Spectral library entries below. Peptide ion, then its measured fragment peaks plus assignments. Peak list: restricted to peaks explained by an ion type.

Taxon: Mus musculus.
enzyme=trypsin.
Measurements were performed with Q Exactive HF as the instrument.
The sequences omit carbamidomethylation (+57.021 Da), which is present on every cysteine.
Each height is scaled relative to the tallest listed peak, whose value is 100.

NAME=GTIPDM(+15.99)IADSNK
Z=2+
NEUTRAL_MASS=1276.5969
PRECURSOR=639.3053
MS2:
<129.102, 17> = y1-H2O;
<131.081, 2> = a2;
<141.066, 4> = b2-H2O;
<147.112, 6> = y1;
<159.076, 4> = b2;
<185.092, 4> = internal PD-CO;
<213.087, 9> = internal PD;
<244.130, 2> = y2-NH3;
<254.150, 11> = b3-H2O;
<261.156, 3> = y2;
<263.069, 3> = internal DM(+15.99);
<331.163, 1> = y3-NH3;
<348.188, 10> = y3;
<360.122, 15> = internal PDM(+15.99);
<376.153, 1> = internal DM(+15.99)I;
<445.209, 2> = y4-H2O;
<463.215, 7> = y4;
<473.206, 5> = internal IPDM(+15.99);
<516.246, 2> = y5-H2O;
<517.232, 1> = y5-NH3;
<534.250, 13> = y5;
<544.242, 3> = internal PDM(+15.99)IA;
<647.337, 5> = y6;
<659.269, 6> = internal PDM(+15.99)IAD;
<730.374, 6> = y7-CH4SO;
<794.369, 6> = y7;
<845.400, 6> = y8-CH4SO;
<909.395, 9> = y8;
<942.452, 38> = y9-CH4SO;
<988.440, 4> = y9-H2O;
<1006.450, 100> = y9;
<1119.531, 6> = y10
Conf.: confident, 99%

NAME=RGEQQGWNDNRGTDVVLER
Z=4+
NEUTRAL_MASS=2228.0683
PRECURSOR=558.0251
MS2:
<102.055, 19> = Imm-E;
<159.092, 86> = Imm-W;
<175.119, 100> = y1;
<343.170, 27> = b3;
<417.246, 37> = y3;
<471.230, 39> = b4;
<516.308, 18> = y4;
<628.316, 30> = y11-H2O^2+;
<656.308, 35> = b6;
<888.468, 22> = y8;
<1158.622, 79> = y10;
<1273.658, 29> = y11;
<1387.690, 98> = y12;
<1573.768, 45> = y13;
<1597.674, 23> = b14-NH3;
<1630.793, 41> = y14
Conf.: confident, 99%

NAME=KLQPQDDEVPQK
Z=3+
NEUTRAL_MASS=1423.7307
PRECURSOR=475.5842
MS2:
<101.070, 7> = Imm-Q;
<129.103, 41> = y1-H2O;
<130.086, 6> = y1-NH3;
<147.113, 10> = y1;
<242.186, 6> = b2;
<257.161, 6> = y2-H2O;
<258.144, 13> = y2-NH3;
<275.172, 7> = y2;
<341.146, 12> = internal PQD;
<352.234, 21> = b3-H2O;
<353.217, 10> = b3-NH3;
<360.104, 5> = internal DDE;
<370.245, 39> = b3;
<372.224, 100> = y3;
<456.173, 13> = internal PQDD;
<471.291, 10> = y4;
<585.217, 8> = internal PQDDE;
<600.339, 5> = y5;
<715.367, 6> = y6;
<830.387, 15> = y7;
<937.437, 5> = b8-NH3;
<954.460, 12> = b8;
<1038.485, 6> = y9-NH3;
<1055.502, 17> = y9
Conf.: confident, 99%

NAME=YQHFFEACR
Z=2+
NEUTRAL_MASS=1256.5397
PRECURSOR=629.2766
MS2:
<101.070, 15> = Imm-Q;
<102.056, 50> = Imm-E;
<110.071, 77> = Imm-H;
<120.081, 30> = Imm-F;
<136.076, 72> = Imm-Y;
<175.119, 100> = y1;
<483.717, 38> = y7^2+;
<682.294, 27> = y5;
<829.361, 41> = y6;
<966.427, 28> = y7
Conf.: confident, 98%